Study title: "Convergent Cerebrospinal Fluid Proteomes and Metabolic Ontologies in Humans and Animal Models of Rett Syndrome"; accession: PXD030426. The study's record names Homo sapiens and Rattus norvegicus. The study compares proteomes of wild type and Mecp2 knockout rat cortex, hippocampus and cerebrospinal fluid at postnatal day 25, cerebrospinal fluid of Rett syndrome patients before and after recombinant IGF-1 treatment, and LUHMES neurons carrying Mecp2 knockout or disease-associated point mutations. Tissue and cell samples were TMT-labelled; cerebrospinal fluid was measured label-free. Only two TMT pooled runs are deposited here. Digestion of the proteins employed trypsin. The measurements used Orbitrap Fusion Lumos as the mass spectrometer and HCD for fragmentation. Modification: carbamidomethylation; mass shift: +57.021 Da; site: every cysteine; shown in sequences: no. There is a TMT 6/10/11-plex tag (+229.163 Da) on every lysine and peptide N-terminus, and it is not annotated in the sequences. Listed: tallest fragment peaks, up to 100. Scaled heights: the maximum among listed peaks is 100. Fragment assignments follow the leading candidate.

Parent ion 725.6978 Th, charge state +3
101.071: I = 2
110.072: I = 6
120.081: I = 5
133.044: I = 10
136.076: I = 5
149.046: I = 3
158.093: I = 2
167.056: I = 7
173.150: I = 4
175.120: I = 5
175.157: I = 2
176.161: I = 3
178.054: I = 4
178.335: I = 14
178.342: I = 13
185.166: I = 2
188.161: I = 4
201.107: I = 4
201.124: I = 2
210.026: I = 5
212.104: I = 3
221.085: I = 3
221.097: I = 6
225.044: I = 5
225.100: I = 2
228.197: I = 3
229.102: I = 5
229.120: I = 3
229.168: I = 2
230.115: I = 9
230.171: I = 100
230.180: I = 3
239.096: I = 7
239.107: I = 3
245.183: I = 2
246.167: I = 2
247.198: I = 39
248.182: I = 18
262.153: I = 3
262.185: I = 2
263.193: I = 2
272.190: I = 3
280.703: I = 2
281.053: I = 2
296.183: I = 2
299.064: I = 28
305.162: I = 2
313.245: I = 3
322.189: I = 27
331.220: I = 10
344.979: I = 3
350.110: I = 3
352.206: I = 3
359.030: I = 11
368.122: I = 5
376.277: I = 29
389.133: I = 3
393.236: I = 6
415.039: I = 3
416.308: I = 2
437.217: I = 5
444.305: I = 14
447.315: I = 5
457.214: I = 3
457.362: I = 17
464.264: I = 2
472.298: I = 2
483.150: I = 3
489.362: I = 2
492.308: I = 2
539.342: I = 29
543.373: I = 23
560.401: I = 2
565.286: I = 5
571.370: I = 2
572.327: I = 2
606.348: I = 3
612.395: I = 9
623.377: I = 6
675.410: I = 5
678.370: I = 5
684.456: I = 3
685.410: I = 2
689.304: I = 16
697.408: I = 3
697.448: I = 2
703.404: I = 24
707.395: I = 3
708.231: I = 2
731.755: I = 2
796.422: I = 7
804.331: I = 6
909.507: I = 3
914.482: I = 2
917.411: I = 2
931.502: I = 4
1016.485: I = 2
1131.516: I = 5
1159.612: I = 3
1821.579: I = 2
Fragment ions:
- 175.120: y1 +R
- 322.189: y2 +F
- 437.217: y3 +D
- 689.304: y5 +HD
- 804.331: y6 +D
- 917.411: y7 +I
- 1016.485: y8 +V
- 1131.516: y9 +D
- 331.220: b1 +T
- 444.305: b2 +I
- 543.373: b3 +V
- 703.404: b4 +C
- 931.502: b6 +PM
- 1159.612: b8 +ID
- 158.093: y1-NH3
- 305.162: y2-NH3
- 416.308: a2
- 675.410: a4
- 368.122: internal-DHD
- 389.133: internal-CPM
- 457.214: internal-PMID
- 483.150: internal-DHDD
- 110.072: imm(H)
- 120.081: imm(F)
- 133.044: imm(C(cam))
- 230.171: whole tag
Leading candidate: TIVCPMIDVIDHDDFR (0.99)
Mods: only the fixed ones
Chemical formula: C92[13C]4H152N23[15N]O29S2
Monoisotopic mass: 2174.0703 Da
Precursor error: +0.6 ppm
Explained intensity: 41%
Cleavages seen: 13 of 15
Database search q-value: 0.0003
Observed mass: 2174.072 Da